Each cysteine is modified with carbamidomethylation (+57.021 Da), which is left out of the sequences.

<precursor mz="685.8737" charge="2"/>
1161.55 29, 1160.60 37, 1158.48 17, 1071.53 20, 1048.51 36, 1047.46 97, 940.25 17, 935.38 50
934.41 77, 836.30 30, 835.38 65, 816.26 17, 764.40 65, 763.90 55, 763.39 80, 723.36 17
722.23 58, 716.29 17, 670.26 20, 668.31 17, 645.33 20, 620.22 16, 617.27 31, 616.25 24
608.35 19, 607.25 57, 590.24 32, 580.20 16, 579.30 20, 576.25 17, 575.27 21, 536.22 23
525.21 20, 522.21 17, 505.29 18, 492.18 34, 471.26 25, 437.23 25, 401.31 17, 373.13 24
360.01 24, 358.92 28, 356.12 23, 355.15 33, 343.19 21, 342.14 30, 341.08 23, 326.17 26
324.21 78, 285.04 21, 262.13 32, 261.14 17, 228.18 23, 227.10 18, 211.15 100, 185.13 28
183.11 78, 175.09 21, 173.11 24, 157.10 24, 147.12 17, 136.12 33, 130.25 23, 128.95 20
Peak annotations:
147.12  y1 +K
262.13  y2 +D
492.18  y4 +TE
607.25  y5 +D
722.23  y6 +D
835.38  y7 +I
934.41  y8 +V
1047.46  y9 +I
1160.60  y10 +I
211.15  b2 +LP
324.21  b3 +I
437.23  b4 +I
536.22  b5 +V
373.13  y3-H2O
590.24  y5-NH3
183.11  a2
608.35  y5 isotope
723.36  y6 isotope
836.30  y7 isotope
935.38  y8 isotope
1048.51  y9 isotope
1161.55  y10 isotope
Shortlist:
1) LPIIVIDDTEDK, 99%
Mass error: -0.9 ppm
Intensity explained: 49%
Cleavages seen: 9 of 11
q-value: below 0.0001
From protein: DUF3086 domain-containing protein (Tery_3051, Q10ZX5)
Residues: 351-362
Species: Trichodesmium erythraeum
Residues whose order the peaks leave open: L1-P2, T9-E10

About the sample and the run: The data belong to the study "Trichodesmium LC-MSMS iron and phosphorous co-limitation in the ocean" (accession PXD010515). The analysed material came from Trichodesmium erythraeum IMS101. Sample details: strain: IMS101. Proteins were cut into peptides with trypsin. Run on Orbitrap Fusion. Fragment masses are of low resolution, good to about 0.5 m/z.